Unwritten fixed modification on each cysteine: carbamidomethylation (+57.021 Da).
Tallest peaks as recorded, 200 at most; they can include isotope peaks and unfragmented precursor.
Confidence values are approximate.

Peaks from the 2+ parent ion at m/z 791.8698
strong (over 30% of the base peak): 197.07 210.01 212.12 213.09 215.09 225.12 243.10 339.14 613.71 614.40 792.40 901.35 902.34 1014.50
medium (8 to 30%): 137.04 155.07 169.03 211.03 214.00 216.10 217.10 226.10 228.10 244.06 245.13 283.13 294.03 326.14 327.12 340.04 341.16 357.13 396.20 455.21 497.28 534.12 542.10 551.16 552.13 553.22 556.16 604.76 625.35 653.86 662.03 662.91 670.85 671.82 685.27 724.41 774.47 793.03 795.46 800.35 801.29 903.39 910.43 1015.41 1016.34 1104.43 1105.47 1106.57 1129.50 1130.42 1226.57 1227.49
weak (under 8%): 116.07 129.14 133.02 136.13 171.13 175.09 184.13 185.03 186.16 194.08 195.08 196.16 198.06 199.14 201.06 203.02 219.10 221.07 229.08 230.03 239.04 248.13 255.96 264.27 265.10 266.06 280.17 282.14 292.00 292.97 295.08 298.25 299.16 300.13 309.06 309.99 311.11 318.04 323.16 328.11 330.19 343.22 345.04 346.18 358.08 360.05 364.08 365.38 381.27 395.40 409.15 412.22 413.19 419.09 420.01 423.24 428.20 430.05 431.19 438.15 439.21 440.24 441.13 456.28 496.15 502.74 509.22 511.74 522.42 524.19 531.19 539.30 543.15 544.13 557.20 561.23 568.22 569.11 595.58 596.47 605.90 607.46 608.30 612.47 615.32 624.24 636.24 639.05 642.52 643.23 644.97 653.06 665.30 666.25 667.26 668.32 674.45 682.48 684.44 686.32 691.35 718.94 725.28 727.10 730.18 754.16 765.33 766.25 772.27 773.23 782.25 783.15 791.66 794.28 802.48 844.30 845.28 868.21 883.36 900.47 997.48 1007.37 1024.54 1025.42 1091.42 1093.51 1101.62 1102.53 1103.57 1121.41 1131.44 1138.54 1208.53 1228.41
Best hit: ELNPDITDETNEGK[+8.0142] [99%]
Modifications: a heavy SILAC label on K14
Intensity explained: 39%
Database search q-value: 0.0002
Protein's organism: Saccharomyces cerevisiae
Annotated peaks:
  901.35 y8
  215.09 a2
  212.12 y2
  613.71 y11^2+
  902.34 y8 M+1
  339.14 b3-18
  243.10 b2
  225.12 b2-18
  1014.50 y9
  357.13 b3
  800.35 y7
  670.85 y12^2+
  1015.41 y9 M+1
  685.27 y6
  556.16 y5
  1129.50 y10
  551.16 b5-18
  455.21 y4
  801.29 y7 M+1
  1130.42 y10 M+1
  1226.57 y11
  341.16 y3
  137.04 y1-18
  155.07 y1
  1227.49 y11 M+1
  194.08 y2-18
  665.30 b6-17
  358.08 b3 M+1
  686.32 y6 M+1
  438.15 y4-17
  323.16 y3-18
  557.20 y5 M+1
  883.36 y8-18
  667.26 y6-18
  456.28 y4 M+1
  765.33 b7-18
  666.25 b6-17 M+1
  1208.53 y11-18

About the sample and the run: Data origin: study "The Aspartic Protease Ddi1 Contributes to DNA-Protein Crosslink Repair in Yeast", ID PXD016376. Sample species: Saccharomyces cerevisiae. Recorded for this sample: material: chromatin fraction. Peptides were generated by digestion with trypsin. The instrument in this experiment was Orbitrap Fusion; ions were fragmented by HCD. The fragment scans are low resolution (about ±0.5 m/z).